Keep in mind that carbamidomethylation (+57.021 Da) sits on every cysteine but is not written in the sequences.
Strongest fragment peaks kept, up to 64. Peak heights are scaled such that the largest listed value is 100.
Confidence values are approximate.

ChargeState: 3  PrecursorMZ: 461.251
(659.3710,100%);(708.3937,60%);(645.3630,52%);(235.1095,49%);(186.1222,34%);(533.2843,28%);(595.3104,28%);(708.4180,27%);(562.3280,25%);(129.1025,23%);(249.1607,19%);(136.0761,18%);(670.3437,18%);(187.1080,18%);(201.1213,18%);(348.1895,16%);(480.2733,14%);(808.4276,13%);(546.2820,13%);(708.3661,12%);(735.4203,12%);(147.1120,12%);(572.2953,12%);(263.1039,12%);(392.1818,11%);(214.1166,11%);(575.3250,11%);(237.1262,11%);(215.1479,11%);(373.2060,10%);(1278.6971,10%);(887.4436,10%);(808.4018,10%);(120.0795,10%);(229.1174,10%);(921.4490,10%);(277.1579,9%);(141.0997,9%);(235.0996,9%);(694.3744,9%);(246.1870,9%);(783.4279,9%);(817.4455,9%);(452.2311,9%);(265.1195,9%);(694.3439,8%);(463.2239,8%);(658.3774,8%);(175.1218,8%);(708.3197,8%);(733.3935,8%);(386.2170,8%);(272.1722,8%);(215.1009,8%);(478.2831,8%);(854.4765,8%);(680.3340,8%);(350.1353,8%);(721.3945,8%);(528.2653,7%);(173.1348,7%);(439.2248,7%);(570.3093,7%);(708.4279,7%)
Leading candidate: KNGDIALHFNPR
How sure: near certain
Calculated monoisotopic mass: 1380.7262 Da; Explained intensity: 16%; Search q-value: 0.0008; Observed mass: 1380.731 Da; Order not fixed by the main ion series: K1-N2, G3-I5
Fragment annotation: 120.0795 is F immonium, 175.1218 is y1, 215.1479 is a2, 272.1722 is y2, 348.1895 is b7-NH3 2+, 386.2170 is y3, 533.2843 is y4, 570.3093 is y10 2+, 595.3104 is b11-H2O 2+, 670.3437 is y5, 783.4279 is y6, 854.4765 is y7

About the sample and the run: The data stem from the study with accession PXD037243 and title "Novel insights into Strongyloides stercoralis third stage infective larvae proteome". Species of origin: Strongyloides stercoralis. The study characterises the proteome of Strongyloides stercoralis infective third-stage larvae (iL3) cultured from the stool of an infected person. Identified proteins were annotated by GO and InterPro terms and screened for low homology and predicted B-cell epitopes to propose serodiagnostic candidates. There is no comparison between conditions. Experimental condition: material: infective third-stage larvae (iL3); time: 3 days agar plate culture; extract: RapiGest SF in TEAB lysate, tryptic digest. Protease used: trypsin. Analysis was carried out on TripleTOF 5600.